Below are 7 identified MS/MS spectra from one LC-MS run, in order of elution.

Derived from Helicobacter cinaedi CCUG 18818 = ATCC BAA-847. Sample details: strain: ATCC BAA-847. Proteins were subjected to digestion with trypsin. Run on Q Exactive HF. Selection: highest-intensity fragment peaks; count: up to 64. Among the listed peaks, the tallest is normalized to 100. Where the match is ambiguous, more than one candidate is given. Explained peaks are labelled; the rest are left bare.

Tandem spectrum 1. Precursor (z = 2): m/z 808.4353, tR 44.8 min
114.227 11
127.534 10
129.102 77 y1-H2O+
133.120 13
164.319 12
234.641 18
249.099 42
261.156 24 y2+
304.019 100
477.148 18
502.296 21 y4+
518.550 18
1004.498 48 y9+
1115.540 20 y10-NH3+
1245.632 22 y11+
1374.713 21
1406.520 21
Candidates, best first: {"LKELQSSAQELQNK": "very likely"}
Theoretical neutral mass: 1614.8577 Da
Intensity explained: 42%
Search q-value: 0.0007
Order not fixed by the main ion series: L1-E3, L4-Q5, S6-E10, L11-Q12, N13-K14

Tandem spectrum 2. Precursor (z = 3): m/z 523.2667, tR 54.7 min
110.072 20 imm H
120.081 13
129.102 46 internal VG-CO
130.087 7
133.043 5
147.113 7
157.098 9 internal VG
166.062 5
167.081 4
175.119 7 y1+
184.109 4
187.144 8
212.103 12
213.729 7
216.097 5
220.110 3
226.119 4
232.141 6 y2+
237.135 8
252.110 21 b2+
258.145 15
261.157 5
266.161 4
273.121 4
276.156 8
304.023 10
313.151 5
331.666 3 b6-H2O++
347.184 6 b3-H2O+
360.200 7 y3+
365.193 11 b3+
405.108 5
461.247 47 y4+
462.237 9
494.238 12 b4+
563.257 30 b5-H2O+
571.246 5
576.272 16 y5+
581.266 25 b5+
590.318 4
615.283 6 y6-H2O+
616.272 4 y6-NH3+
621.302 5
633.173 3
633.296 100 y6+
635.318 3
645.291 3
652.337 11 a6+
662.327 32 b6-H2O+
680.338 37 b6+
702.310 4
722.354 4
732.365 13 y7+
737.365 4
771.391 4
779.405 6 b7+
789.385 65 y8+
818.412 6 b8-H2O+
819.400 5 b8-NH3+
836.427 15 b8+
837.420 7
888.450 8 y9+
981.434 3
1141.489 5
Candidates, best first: {"HNLESVVGVGDTQGR": "near certain"}
Theoretical neutral mass: 1566.7750 Da
Intensity explained: 73%
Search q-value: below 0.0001
Order not fixed by the main ion series: H1-N2

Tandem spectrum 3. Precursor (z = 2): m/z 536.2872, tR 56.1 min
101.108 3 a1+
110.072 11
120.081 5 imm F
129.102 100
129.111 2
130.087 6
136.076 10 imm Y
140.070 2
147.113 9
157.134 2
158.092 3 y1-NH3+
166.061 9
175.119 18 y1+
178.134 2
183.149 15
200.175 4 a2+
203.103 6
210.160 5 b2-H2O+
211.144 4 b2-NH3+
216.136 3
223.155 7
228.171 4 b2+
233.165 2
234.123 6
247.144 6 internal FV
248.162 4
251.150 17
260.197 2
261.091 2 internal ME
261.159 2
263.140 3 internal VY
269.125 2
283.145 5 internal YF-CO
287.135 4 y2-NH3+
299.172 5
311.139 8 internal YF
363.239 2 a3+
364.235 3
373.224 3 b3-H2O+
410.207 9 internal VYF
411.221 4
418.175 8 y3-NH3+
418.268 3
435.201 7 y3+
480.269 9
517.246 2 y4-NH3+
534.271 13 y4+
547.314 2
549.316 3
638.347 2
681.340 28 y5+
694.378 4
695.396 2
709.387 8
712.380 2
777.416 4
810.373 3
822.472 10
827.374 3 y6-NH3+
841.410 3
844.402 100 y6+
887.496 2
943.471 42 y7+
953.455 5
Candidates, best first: {"KVYFVMER": "near certain"}
Theoretical neutral mass: 1070.5583 Da
Intensity explained: 52%
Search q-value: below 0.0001
Order not fixed by the main ion series: M6-E7
Looks chimeric with: IHIANLYTK (2+, m/z 536.81): y1+ 147.113, y2+ 248.162, b2+ 251.150, b3+ 364.235, y3+ 411.221, b5+ 549.316, y5+ 638.347, y6+ 709.387, y7+ 822.472

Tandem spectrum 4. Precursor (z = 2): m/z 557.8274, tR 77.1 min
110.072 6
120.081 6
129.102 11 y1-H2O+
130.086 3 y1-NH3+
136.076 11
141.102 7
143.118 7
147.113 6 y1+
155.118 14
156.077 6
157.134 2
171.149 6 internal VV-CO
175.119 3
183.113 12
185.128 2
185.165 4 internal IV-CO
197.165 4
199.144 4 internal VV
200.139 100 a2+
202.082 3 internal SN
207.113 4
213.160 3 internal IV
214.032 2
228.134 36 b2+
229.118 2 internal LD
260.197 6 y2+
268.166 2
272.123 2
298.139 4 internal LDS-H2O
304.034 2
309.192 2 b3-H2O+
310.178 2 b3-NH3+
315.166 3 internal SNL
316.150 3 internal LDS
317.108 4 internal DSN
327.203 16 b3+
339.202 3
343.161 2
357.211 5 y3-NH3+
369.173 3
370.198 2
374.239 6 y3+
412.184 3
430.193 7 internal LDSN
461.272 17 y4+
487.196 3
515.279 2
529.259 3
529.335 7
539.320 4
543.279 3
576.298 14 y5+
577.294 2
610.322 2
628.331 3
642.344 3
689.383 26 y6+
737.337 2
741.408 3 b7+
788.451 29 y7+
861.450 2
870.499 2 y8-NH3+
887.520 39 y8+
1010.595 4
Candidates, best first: {"NIVVLDSNLK": "near certain"}
Theoretical neutral mass: 1113.6394 Da
Intensity explained: 72%
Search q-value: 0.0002
Order not fixed by the main ion series: N1-I2

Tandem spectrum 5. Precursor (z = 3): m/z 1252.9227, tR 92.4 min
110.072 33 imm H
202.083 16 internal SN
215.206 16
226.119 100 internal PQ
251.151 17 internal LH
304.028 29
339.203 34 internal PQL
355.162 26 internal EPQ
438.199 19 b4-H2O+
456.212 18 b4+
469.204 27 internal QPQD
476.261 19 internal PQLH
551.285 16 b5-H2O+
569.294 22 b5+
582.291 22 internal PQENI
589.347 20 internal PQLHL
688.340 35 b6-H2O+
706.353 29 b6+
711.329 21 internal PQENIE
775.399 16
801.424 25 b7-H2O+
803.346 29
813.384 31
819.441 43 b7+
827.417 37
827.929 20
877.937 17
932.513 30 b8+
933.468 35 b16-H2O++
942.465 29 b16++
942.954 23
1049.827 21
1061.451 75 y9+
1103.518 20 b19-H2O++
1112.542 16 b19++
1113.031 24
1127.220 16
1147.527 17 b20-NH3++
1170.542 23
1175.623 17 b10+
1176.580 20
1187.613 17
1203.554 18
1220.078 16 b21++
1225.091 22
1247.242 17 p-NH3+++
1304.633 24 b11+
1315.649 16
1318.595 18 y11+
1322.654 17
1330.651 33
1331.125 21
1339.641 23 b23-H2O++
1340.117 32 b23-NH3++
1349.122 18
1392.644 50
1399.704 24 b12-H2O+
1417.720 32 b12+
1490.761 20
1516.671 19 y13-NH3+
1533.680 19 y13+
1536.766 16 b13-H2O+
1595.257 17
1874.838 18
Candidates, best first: {"ETPQLHLLQDEIHSNQPQDSQKEPQENIESNM": "very likely"}
Theoretical neutral mass: 3755.7333 Da
Intensity explained: 63%
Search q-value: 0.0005
Order not fixed by the main ion series: E1-Q4, Q9-D10, H13-Q16, P17-D19, S20-Q21, K22-E23, P24-M32

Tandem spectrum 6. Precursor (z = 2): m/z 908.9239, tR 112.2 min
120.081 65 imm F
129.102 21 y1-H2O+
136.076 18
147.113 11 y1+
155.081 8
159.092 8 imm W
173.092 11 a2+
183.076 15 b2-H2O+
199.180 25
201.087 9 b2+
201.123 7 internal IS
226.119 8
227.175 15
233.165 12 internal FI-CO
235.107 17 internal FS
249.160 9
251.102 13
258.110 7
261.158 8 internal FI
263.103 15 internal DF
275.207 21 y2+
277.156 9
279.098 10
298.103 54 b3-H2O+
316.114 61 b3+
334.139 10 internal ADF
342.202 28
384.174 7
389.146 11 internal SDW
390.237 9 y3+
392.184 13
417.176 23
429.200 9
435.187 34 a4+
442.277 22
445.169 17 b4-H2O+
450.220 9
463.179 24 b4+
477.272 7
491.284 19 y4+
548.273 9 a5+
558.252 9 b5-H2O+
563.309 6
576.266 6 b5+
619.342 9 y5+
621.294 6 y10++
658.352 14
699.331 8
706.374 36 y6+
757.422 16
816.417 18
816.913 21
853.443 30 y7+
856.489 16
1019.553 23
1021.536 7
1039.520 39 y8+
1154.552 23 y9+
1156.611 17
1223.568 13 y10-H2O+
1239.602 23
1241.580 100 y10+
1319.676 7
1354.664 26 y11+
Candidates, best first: {"EADFISDWFSQTDKK": "near certain"}
Theoretical neutral mass: 1815.8315 Da
Intensity explained: 65%
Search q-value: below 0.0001
Order not fixed by the main ion series: E1-A2

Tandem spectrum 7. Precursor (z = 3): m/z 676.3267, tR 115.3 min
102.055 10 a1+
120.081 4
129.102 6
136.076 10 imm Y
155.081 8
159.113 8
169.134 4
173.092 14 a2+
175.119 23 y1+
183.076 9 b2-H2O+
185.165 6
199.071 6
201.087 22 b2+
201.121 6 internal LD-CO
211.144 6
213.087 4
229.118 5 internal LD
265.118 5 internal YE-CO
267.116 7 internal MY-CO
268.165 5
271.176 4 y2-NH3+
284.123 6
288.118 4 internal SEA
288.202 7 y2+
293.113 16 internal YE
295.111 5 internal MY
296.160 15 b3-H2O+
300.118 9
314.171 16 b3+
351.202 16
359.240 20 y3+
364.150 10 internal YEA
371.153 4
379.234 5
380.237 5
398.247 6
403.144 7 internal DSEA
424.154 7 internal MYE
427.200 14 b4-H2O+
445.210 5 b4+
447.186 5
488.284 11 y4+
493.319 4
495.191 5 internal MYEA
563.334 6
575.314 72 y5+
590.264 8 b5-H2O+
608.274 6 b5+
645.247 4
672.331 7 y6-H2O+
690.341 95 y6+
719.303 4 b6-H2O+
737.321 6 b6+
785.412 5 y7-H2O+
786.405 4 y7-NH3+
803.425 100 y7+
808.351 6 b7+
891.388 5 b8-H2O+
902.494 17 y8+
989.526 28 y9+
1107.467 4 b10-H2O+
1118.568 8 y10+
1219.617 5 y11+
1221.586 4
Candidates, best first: {"EALMYEATESVLDSEAIR": "near certain"}
Theoretical neutral mass: 2025.9565 Da
Intensity explained: 83%
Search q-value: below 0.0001
Order not fixed by the main ion series: E1-A2